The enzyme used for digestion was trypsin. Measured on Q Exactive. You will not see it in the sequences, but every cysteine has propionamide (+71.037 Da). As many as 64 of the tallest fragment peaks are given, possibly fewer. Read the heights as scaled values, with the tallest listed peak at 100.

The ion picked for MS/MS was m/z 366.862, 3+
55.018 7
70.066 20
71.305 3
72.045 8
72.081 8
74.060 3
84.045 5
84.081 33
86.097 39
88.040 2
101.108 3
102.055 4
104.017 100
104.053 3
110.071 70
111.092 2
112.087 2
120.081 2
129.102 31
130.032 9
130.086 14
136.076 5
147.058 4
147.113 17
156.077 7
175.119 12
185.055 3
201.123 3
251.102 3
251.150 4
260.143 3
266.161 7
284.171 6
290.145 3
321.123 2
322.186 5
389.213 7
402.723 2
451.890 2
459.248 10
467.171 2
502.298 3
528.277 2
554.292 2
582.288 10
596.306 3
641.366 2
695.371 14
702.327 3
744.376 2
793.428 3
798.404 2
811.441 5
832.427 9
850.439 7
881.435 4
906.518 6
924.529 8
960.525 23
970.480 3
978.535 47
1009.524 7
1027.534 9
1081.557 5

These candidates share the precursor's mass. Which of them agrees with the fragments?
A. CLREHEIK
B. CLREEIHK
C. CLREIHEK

The answer is CLREEIHK, option B.

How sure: 0.99
Marked peaks: 74.060 y1²⁺ | 84.045 immonium E-H2O | 84.081 immonium K-NH3 | 86.097 immonium L/I | 101.108 immonium K | 102.055 immonium E | 110.071 immonium H | 112.087 immonium R-NH3 | 129.102 y1-H2O | 130.086 y1-NH3 | 147.058 a1 | 147.113 y1 | 260.143 a2 | 266.161 y2-H2O | 284.171 y2 | 528.277 int. LREE | 702.327 b5 | 793.428 y6-H2O | 811.441 y6 | 906.518 y7-H2O | 924.529 y7